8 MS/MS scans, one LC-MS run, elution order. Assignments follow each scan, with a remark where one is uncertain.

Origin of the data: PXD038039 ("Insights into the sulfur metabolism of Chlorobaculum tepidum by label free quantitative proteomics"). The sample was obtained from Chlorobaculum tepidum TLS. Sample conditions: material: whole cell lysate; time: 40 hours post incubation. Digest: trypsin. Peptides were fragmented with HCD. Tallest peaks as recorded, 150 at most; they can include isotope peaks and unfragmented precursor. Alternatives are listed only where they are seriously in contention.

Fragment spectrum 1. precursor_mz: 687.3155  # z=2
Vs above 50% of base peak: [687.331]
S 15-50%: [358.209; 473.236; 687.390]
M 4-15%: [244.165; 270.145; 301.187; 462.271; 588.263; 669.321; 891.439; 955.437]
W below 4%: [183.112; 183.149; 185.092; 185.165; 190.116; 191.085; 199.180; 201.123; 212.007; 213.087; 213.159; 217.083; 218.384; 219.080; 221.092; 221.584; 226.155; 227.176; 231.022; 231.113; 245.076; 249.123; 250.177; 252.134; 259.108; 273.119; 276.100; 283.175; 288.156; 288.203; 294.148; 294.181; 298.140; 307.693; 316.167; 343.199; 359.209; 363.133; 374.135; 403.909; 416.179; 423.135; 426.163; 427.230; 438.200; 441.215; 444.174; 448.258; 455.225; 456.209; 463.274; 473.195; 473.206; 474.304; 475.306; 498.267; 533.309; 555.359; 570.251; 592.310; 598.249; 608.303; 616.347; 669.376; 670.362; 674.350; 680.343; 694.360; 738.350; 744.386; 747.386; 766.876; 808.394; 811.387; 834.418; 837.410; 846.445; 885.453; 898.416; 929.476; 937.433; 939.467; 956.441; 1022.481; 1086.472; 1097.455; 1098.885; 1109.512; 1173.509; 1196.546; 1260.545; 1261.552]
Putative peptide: ISSMGSMM[+15.9949]APAFK
ID confidence: 95%
Mods: oxidation on M8
Molecular formula: C58H96N14O18S3
Monoisotopic mass: 1372.6189 Da
Bond coverage: 10 of 12
Protein: Heat shock protein, Hsp20 family (CT1970, Q8KB28)
Position in protein: 26-38
Organism: Chlorobaculum tepidum
Precursor neutral mass: 1372.616 Da
Termini: one end was not made by the enzyme
Identified fragments: 183.11: b2-H2O, 201.12: b2, 270.15: b3-H2O, 288.16: b3, 294.18: y2, 462.27: y4, 463.27: y4+i, 533.31: y5, 616.35: y6-CH4SO, 680.34: y6, 747.39: y7-CH4SO, 811.39: y7, 834.42: y8-CH4SO, 891.44: y9-CH4SO, 898.42: y8, 937.43: y9-H2O, 955.44: y9, 956.44: y9+i, 1022.48: y10-CH4SO, 1086.47: y10, 1109.51: y11-CH4SO, 1173.51: y11, 1196.55: y12-CH4SO, 1260.55: y12, 1261.55: y12+i

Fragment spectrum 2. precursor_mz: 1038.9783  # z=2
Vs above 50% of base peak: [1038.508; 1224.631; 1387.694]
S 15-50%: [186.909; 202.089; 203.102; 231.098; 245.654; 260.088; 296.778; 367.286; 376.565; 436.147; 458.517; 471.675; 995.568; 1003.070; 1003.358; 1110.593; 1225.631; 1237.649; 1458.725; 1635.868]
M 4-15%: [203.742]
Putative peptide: TEDGSEAYNDN[-17.0265]GILQQAIR
ID confidence: 20%
Also possible: TEDGSEAYNDNGILQ[-17.0265]QAIR, probability 10%; TEDGSEAYNDNGILQQ[-17.0265]AIR, probability 10%
Precursor neutral mass: 2075.942 Da
Identified fragments (top candidate): 203.10: a2, 231.10: b2, 260.09: int DGS, 995.57: y9, 1110.59: y10, 1224.63: y11, 1225.63: y11+i, 1387.69: y12, 1458.73: y13

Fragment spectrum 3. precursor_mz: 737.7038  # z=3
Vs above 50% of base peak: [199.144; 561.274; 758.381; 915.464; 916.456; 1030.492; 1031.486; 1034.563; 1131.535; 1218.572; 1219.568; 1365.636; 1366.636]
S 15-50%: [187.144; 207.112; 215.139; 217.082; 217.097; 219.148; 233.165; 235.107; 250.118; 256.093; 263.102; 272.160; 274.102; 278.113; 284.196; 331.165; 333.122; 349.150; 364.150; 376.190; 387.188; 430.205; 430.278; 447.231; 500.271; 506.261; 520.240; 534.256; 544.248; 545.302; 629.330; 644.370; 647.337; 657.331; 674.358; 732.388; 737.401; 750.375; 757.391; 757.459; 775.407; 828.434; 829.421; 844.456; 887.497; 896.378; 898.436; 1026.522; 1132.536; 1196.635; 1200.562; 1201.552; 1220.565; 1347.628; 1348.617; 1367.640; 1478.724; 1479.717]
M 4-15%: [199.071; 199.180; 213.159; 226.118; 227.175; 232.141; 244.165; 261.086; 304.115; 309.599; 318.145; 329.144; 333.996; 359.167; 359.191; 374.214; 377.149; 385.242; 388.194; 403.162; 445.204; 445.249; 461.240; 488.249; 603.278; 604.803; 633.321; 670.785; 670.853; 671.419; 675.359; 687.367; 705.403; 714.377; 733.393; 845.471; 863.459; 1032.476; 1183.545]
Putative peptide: unidentified
Precursor neutral mass: 2210.090 Da

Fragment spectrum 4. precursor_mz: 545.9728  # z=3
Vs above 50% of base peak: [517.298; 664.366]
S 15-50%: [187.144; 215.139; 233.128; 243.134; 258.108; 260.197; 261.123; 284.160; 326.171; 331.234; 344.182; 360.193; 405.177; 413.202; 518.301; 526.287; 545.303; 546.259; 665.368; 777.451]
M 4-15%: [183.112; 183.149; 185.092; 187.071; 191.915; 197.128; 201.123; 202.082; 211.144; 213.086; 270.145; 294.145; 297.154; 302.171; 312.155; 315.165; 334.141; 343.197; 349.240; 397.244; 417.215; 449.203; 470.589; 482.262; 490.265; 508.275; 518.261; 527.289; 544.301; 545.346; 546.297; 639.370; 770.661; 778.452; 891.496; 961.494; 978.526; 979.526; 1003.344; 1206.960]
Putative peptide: IETVTISNLFGEAIK at M+1
ID confidence: 99%
Mods: none
Molecular formula: C74H123N17O24
Monoisotopic mass: 1633.8927 Da
Bond coverage: 10 of 14
Protein: Ribose-phosphate pyrophosphokinase (prs, Q8KCQ2)
Position in protein: 284-298
Organism: Chlorobaculum tepidum
Precursor neutral mass: 1634.897 Da (M+1 peak)
Identified fragments: 183.11: int TV-H2O, 187.07: int GE, 201.12: int TV, 202.08: int SN, 215.14: a2, 243.13: b2, 258.11: int GEA, 260.20: y2, 284.16: int TVT-H2O, 297.15: int ISN-H2O, 302.17: int TVT, 315.17: int ISN, 326.17: b3-H2O, 331.23: y3, 334.14: int FGE, 344.18: b3, 405.18: int FGEA, 517.30: y5, 518.30: y5+i, 526.29: b5-H2O, 527.29: b5-H2O+i, 544.30: b5, 545.30: b5+i, 639.37: b6-H2O, 664.37: y6, 665.37: y6+i, 777.45: y7, 778.45: y7+i, 891.50: y8, 961.49: y9-NH3, 978.53: y9, 979.53: y9+i

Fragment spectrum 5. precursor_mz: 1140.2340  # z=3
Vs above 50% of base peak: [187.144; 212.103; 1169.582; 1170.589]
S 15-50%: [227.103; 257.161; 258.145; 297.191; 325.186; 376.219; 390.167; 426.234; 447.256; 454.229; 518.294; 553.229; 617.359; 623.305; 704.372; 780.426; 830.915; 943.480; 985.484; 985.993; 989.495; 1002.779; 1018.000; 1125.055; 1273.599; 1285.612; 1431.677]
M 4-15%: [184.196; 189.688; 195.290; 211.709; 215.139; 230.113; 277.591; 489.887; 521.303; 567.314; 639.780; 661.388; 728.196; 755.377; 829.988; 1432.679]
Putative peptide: TLPNLELHGLDM[+15.9949]HIGSQIFDPEYYVAATQK at M+2
ID confidence: 85%
Mods: oxidation on M12
Molecular formula: C154H234N38O48S
Monoisotopic mass: 3415.6758 Da
Bond coverage: 10 of 29
Protein: Diaminopimelate decarboxylase (lysA, Q8KCP2)
Position in protein: 190-219
Organism: Chlorobaculum tepidum
Precursor neutral mass: 3417.680 Da (M+2 peak)
Identified fragments: 187.14: a2, 212.10: int PN, 215.14: b2, 227.10: int PE, 230.11: int TQ, 257.16: y2-H2O, 258.15: y2-NH3, 325.19: int LPN, 376.22: y3, 390.17: int PEY, 426.23: b4, 447.26: y4, 454.23: int PNLE, 518.29: y5, 521.30: b5-H2O, 553.23: int PEYY, 567.31: int PNLEL, 617.36: y6, 704.37: int PNLELH, 780.43: y7, 943.48: y8, 1169.58: y10, 1170.59: y10+i, 1431.68: y12, 1432.68: y12+i

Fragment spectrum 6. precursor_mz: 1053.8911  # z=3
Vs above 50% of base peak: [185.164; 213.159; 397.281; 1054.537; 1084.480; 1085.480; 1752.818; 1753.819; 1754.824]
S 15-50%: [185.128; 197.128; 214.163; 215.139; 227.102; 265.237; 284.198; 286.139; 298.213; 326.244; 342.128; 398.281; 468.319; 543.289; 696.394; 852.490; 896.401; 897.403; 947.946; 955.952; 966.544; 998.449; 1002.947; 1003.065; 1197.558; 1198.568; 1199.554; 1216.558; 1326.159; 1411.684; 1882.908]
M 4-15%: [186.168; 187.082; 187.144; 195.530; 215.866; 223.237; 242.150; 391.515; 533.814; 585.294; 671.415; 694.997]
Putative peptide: LVLAIAGLEEGVIKPEDTIISTGSWN[+0.9840]YGGR
ID confidence: 30%
Precursor neutral mass: 3158.651 Da
Identified fragments: 185.16: a2, 186.17: a2+i, 213.16: b2, 214.16: b2+i, 284.20: int VLA, 298.21: int LAI, 326.24: b3, 397.28: b4, 398.28: int GVIK, 897.40: y8, 998.45: y9, 1198.57: y11, 1753.82: y16, 1754.82: y16+i

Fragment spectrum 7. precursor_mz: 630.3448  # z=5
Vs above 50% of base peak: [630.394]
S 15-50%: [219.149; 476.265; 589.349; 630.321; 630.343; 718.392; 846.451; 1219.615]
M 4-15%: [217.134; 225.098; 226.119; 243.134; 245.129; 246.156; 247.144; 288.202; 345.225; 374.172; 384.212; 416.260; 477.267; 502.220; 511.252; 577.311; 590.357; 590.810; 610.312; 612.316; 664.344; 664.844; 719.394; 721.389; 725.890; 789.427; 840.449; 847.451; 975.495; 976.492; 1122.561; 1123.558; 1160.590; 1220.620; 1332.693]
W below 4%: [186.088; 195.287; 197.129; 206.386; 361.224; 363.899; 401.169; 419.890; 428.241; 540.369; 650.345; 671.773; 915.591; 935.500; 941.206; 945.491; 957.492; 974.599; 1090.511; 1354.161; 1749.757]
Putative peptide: VFPGAGIDKLGSFHFIKLPFEGAEIMVAR at M+1
ID confidence: 90%
Mods: none
Molecular formula: C149H228N36O37S
Monoisotopic mass: 3145.6787 Da
Bond coverage: 12 of 28
Protein: Aminomethyltransferase (gcvT, Q8KBJ9)
Position in protein: 159-187
Organism: Chlorobaculum tepidum
Precursor neutral mass: 3146.688 Da (M+1 peak)
Identified fragments: 186.09: int GAG, 217.13: int FP-CO, 219.15: a2, 226.12: int PGA, 243.13: int EI, 245.13: int FP, 246.16: y2, 247.14: b2, 345.23: y3, 374.17: int PFE, 476.27: y4, 477.27: y4+i, 511.25: int PGAGID, 589.35: y5, 590.36: y5+i, 610.31: y11²⁺, 718.39: y6, 719.39: y6+i, 789.43: y7, 846.45: y8, 847.45: y8+i, 975.50: y9, 976.49: y9+i, 1122.56: y10, 1123.56: y10+i, 1219.62: y11, 1220.62: y11+i, 1332.69: y12

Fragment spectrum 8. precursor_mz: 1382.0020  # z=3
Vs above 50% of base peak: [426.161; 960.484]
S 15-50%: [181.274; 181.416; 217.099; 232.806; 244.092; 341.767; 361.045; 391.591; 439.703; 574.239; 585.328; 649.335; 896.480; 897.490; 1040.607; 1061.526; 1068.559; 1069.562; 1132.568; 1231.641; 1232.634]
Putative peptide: EAGADFVGFEDYIEKIQNGWTDVDVIVATPDVM[+15.9949]GQLGK at M+1
ID confidence: 50%
Also possible: EAGADFVGFEDYIEKIQN[+0.9840]GWTDVDVIVATPDVM[+15.9949]GQLGK, probability 10%
Precursor neutral mass: 4142.984 Da (M+1 peak)
Identified fragments (top candidate): 244.09: int GAD, 426.16: b5-H2O, 649.34: y6, 896.48: y9-CH4SO, 897.49: y9-CH4SO+i, 960.48: y9, 1061.53: y10, 1132.57: y11, 1231.64: y12, 1232.63: y12+i